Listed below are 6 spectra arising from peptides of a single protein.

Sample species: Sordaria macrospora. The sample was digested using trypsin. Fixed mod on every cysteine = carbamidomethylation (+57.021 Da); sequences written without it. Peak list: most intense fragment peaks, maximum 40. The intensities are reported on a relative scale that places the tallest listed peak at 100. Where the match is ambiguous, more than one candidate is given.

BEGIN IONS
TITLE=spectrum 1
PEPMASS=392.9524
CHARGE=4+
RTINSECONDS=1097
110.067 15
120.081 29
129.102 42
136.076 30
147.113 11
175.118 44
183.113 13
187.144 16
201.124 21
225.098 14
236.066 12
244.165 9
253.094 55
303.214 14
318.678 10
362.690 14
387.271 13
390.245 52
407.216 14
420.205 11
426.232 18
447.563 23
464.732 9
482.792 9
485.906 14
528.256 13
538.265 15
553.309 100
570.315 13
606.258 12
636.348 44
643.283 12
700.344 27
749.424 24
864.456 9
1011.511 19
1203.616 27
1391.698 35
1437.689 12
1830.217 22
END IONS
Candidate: LDHKFDLM[Oxidation]YSKR
Conf.: confident, 99%
Marked peaks:
553.309 y4
253.094 int(DH)
390.245 y3
175.118 y1
636.348 y5-CH4SO
1391.698 y11-CH4SO
136.076 immonium Y
120.081 immonium F
700.344 y5
1203.616 y9
447.563 y10+++
201.124 a2
538.265 y8++
407.216 y6++
303.214 y2
225.098 int(DH-CO)
485.906 y11+++
528.256 int(DHKF)
1437.689 y11-H2O
464.732 y7++
864.456 y7-CH4SO

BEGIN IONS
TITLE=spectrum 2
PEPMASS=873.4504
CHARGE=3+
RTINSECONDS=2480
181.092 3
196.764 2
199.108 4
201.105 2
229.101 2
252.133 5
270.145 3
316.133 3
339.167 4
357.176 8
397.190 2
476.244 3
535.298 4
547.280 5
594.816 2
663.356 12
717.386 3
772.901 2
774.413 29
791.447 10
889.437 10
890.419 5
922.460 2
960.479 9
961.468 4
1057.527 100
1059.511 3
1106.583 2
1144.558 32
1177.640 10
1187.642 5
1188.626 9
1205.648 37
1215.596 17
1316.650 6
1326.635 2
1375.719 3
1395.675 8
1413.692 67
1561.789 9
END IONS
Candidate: IGINHQKPMSVPTASPADGGLASVDR
Conf.: confident, 99%
Marked peaks:
1057.527 y11
1413.692 y15
1205.648 b11
1144.558 y12
774.413 y8
1215.596 y13
663.356 b6
889.437 y9
791.447 b7
1188.626 b11-NH3
960.479 y10
1561.789 b15
1395.675 y15-H2O
357.176 int(PTAS)
1316.650 y14
547.280 y5
1187.642 b11-H2O
252.133 int(PTA-H2O)
535.298 b5
199.108 int(PT)
476.244 y4
270.145 int(PTA)
717.386 y7
316.133 int(PMS)
201.105 int(PM-CO)
594.816 b11-NH3++
772.901 b15-NH3++
229.101 int(PM)
1106.583 b10

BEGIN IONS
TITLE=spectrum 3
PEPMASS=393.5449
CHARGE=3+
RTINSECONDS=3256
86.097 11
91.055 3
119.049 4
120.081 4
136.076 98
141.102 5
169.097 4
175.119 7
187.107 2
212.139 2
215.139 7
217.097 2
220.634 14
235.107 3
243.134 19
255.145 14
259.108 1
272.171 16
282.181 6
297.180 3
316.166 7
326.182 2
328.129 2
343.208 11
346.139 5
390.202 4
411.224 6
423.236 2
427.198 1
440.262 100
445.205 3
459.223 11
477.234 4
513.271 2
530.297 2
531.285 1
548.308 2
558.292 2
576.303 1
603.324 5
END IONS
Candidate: LEFSVYPAPR
Conf.: confident, 99%
Marked peaks:
440.262 y4
136.076 immonium Y
243.134 b2
272.171 y2
220.634 y4++
255.145 y2-NH3
343.208 y3
459.223 b4-H2O
86.097 immonium L/I
175.119 y1
215.139 a2
603.324 y5
141.102 int(PA-CO)
120.081 immonium F
169.097 int(PA)
390.202 b3
477.234 b4
235.107 int(FS)
423.236 y4-NH3
548.308 a5
558.292 b5-H2O
326.182 y3-NH3
217.097 int(FS-H2O)
187.107 int(SV)
576.303 b5

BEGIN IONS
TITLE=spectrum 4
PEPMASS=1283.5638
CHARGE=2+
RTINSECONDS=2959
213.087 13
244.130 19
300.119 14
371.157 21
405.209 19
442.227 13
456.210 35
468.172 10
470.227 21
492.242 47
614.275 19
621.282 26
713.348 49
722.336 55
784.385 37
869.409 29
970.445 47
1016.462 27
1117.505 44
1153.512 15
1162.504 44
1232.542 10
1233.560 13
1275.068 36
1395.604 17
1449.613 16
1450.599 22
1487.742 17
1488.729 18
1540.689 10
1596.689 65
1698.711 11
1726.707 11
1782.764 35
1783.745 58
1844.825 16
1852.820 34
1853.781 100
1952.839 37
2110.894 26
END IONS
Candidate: KDPDSAVAGEGGSYDTFFTESSNGK
Conf.: confident, 99%
Marked peaks:
1853.781 y18
1596.689 y15
722.336 y7
713.348 b7
970.445 b10
492.242 y5
1117.505 y10
784.385 b8
1952.839 y19
1275.068 precursor-NH3++
1782.764 y17
456.210 b4
869.409 y8
1016.462 y9
2110.894 y21
621.282 y6
470.227 int(PDSAV)
371.157 int(PDSA)
244.130 b2
405.209 y4
614.275 b6
1395.604 y12
1844.825 b18
1449.613 b15
1153.512 b13-H2O
300.119 int(PDS)
213.087 int(DP)
1232.542 y11

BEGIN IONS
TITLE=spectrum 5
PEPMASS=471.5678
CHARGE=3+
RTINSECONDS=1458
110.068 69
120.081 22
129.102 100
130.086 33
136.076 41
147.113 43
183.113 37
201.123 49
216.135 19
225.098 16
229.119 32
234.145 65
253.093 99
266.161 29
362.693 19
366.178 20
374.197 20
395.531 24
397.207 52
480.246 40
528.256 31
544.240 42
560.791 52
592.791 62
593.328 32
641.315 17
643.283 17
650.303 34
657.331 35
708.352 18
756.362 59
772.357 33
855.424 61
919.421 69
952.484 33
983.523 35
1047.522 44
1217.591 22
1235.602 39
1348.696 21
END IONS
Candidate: LDHKFDLM[Oxidation]YSK
Conf.: confident, 99%
Marked peaks:
129.102 y1-H2O
253.093 int(DH)
919.421 y7
234.145 y2
592.791 y9++
855.424 y7-CH4SO
756.362 b6
560.791 y9-CH4SO++
397.207 y3
201.123 a2
1047.522 y8
147.113 y1
544.240 y4
136.076 immonium Y
480.246 y4-CH4SO
1235.602 y10-CH4SO
657.331 y5
983.523 y8-CH4SO
650.303 y10++
130.086 y1-NH3
952.484 b8-CH4SO
772.357 y6
229.119 b2
593.328 y5-CH4SO
528.256 int(DHKF)
266.161 int(HK)
395.531 y9+++
120.081 immonium F
366.178 b3
216.135 y2-H2O
708.352 y6-CH4SO
225.098 int(DH-CO)

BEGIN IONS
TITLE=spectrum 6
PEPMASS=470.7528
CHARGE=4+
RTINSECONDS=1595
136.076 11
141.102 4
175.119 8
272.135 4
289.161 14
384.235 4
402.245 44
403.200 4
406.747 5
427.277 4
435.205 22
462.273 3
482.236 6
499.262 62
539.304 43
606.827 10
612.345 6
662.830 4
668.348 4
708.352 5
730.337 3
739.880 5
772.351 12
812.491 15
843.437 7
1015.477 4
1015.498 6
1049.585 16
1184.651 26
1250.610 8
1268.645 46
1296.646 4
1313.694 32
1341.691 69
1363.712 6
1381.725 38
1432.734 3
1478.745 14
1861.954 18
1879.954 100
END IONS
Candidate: RNLDIPRPSYEHLNR
Conf.: confident, 99%
Marked peaks:
1341.691 b11
499.262 b4
1268.645 y10
402.245 y3
539.304 y4
1381.725 y11
1313.694 a11
1049.585 b9
289.161 y2
1478.745 b12
136.076 immonium Y
606.827 b10++
175.119 y1
1015.498 y8
482.236 b4-NH3
612.345 b5
1363.712 y11-H2O
739.880 b12++
272.135 y2-NH3
384.235 b3
668.348 y5
662.830 b11-NH3++

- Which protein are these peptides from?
  Tubulin alpha chain (SMACR_04628, A0A8S9A4Y9).

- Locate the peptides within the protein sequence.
  KDPDSAVAGEGGSYDTFFTESSNGK (37-61), LEFSVYPAPR (168-177), RNLDIPRPSYEHLNR (216-230), IGINHQKPMSVPTASPADGGLASVDR (354-379), LDHKFDLMYSK (397-407), LDHKFDLMYSKR (397-408).

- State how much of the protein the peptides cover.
  That is 88 of 454 residues, so 19%.